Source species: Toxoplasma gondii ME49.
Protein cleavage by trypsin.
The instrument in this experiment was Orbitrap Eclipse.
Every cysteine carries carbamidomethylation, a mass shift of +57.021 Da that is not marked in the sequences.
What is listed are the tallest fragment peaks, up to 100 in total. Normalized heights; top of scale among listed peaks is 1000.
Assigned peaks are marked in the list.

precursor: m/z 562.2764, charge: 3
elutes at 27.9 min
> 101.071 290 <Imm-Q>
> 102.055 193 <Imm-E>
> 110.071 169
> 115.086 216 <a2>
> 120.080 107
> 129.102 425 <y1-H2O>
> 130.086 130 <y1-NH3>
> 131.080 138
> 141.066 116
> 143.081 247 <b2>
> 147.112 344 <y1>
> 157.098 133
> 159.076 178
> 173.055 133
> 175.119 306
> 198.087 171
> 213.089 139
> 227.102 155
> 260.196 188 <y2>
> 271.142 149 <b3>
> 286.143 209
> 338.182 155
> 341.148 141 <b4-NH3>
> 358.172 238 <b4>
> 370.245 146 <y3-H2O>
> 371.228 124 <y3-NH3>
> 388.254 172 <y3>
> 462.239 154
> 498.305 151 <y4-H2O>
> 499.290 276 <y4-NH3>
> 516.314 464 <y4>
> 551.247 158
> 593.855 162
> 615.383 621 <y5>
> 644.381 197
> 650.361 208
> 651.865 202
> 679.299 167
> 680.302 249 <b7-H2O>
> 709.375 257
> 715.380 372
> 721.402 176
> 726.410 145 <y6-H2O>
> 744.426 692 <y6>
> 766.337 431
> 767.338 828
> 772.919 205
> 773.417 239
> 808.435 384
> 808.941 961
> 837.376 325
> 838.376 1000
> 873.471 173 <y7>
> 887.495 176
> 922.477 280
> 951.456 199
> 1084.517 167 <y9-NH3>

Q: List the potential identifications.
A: {"AAQSPENNEEVQQLK": 0.99}